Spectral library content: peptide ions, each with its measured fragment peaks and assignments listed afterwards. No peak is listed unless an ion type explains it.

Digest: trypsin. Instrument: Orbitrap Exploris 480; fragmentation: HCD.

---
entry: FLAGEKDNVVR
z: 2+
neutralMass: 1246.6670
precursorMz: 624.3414
ions:
  101.07: 55  # int. AG-CO
  102.06: 187  # imm(E)
  120.08: 463  # imm(F)
  129.07: 44  # int. AG
  175.12: 203  # y1
  185.13: 19  # int. LA
  233.17: 730  # a2
  257.16: 19  # y2-NH3
  258.11: 27  # int. AGE
  261.16: 410  # b2
  274.19: 31  # y2
  332.20: 76  # b3
  365.71: 51  # y6(2+)
  458.75: 164  # y8(2+)
  485.26: 37  # y9-H2O(2+)
  487.30: 146  # y4
  490.27: 24  # a5
  494.27: 953  # y9(2+)
  518.26: 26  # b5
  550.81: 360  # y10(2+)
  602.33: 195  # y5
  730.42: 244  # y6
  761.39: 55  # b7
  859.46: 109  # y7
  899.46: 19  # y8-NH3
  916.49: 467  # y8
  969.51: 22  # y9-H2O
  970.50: 47  # y9-NH3
  987.52: 1000  # y9
  1073.56: 34  # b10
Posterior probability: 0.99

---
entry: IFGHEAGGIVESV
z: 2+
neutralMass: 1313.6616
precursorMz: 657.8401
ions:
  102.06: 533  # imm(E)
  110.07: 190  # imm(H)
  118.09: 421  # y1
  120.08: 510  # imm(F)
  187.11: 100  # y2-H2O
  205.12: 805  # y2
  233.17: 100  # a2
  316.15: 267  # y3-H2O
  334.16: 87  # y3
  491.26: 71  # b10(2+)
  556.29: 79  # a5
  584.28: 131  # b5
  655.32: 129  # b6
  769.37: 501  # b8
  854.45: 195  # a9
  882.45: 1000  # b9
  981.52: 508  # b10
  1110.56: 245  # b11
Posterior probability: 0.99

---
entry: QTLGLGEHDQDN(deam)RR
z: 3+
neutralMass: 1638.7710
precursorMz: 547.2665
ions:
  101.07: 141  # a1
  102.06: 194  # imm(E)
  110.07: 81  # imm(H)
  112.09: 42  # imm(R-NH3)
  166.11: 141  # y2(2+)
  175.12: 202  # y1
  202.12: 67  # a2
  212.10: 147  # b2-H2O
  213.09: 65  # b2-NH3
  223.63: 105  # y3(2+)
  230.11: 101  # b2
  326.17: 81  # b3-NH3
  331.22: 112  # y2
  345.17: 105  # y5(2+)
  383.19: 164  # b4-NH3
  433.20: 101  # y11(3+)
  470.90: 58  # y12(3+)
  471.22: 168  # y7(2+)
  541.26: 1000  # parent-H2O(3+)
  564.25: 680  # y9(2+)
  620.79: 202  # y10(2+)
  640.29: 60  # y11-H2O(2+)
  640.79: 86  # y11-NH3(2+)
  649.30: 830  # y11(2+)
  689.33: 48  # y5
  696.84: 67  # y12-H2O(2+)
  697.33: 81  # y12-NH3(2+)
  705.84: 573  # y12(2+)
  747.36: 43  # y13-H2O(2+)
  756.37: 167  # y13(2+)
Posterior probability: 0.99